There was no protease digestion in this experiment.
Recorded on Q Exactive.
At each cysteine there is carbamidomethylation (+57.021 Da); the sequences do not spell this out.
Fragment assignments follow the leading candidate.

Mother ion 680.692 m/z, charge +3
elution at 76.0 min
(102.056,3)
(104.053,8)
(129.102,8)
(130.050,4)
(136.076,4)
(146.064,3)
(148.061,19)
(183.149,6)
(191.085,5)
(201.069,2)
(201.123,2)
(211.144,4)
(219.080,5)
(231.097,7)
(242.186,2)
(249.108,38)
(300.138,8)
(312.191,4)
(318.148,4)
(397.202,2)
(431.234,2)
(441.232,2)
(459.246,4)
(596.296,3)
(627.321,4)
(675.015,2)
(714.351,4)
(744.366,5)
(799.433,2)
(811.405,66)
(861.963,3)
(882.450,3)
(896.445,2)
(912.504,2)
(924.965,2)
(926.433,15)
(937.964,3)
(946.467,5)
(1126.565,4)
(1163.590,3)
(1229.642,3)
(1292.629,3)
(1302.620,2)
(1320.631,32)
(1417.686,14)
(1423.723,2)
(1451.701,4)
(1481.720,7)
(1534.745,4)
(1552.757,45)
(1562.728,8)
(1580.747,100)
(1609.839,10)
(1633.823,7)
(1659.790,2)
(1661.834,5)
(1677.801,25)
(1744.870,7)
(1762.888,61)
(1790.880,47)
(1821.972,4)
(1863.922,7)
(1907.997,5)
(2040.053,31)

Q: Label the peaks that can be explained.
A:
811.405 y7
2040.053 parent
926.433 y8
1609.839 y14
104.053 imm(M)
300.138 b3-H2O
1481.720 y13
219.080 b2
191.085 a2
318.148 b3
627.321 y5
714.351 y6
1821.972 y16
1126.565 y10
861.963 y15++
1229.642 b11
675.015 parent-NH3+++
201.069 b2-H2O
431.234 b4
397.202 y7-H2O++

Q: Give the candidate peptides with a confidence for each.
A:
#1 MSVLKNLQSLDPSHRISD [almost certain]
Likely co-fragmented peptide: EVRFPDRQYEPYPITE (3+), giving y1 148.061, y2 249.108, y4 459.246, b6 744.366, b10 1320.631, b11 1417.686, b12 1580.747, b13 1677.801, b14 1790.880